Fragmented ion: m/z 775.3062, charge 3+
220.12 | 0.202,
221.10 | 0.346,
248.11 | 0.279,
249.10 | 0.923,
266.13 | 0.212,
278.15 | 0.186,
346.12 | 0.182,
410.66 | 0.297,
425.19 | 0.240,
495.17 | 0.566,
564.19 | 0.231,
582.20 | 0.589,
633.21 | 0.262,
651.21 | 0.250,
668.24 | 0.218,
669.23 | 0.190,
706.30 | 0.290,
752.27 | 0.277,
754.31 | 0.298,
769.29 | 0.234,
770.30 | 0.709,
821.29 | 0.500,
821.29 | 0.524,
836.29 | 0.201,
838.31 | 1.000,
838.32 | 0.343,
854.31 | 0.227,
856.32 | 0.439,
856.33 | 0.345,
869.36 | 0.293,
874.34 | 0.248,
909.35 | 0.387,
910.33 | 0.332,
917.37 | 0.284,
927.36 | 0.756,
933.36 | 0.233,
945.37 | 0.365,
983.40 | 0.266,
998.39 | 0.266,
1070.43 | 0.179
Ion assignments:
y2	278.15
y3	425.19
y6	770.30
y7	933.36
y14²⁺	769.29
b2	266.13
b8	874.34
b9	945.37
y6-CH4SO	706.30
y7-CH4SO	869.36
y8-CH4SO	983.40
y9-CH4SO	1070.43
b2-H2O	248.11
b2-NH3	249.10
b4-NH3	495.17
b5-NH3	582.20
b6-H2O	668.24
b6-NH3	669.23
b8-H2O	856.33
b9-H2O	927.36
b10-H2O	998.39
a9	917.37
internal-CNQ	346.12
Rank 1: QHMDSSTSAASSSNYCNQM[Oxidation]MK [60%]; QHMDSSTSAASSSNYCNQMM[Oxidation]K [30%]
The fragments leave the site open.
Source protein: Ribonuclease pancreatic (RNASE1, P61823)
Position in protein: 37-57
Species: Bos taurus

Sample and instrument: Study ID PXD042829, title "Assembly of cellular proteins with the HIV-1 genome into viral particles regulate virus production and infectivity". The sample under study is from Homo sapiens. Experimental condition: strain: SupT1; material: virion RNA interactome capture eluate (oligo(dT) capture of purified viral particles). Proteins were digested with trypsin. Spectra were acquired on Q Exactive. Fragment m/z values are singly charged equivalents where a charge could be assigned, and as recorded otherwise.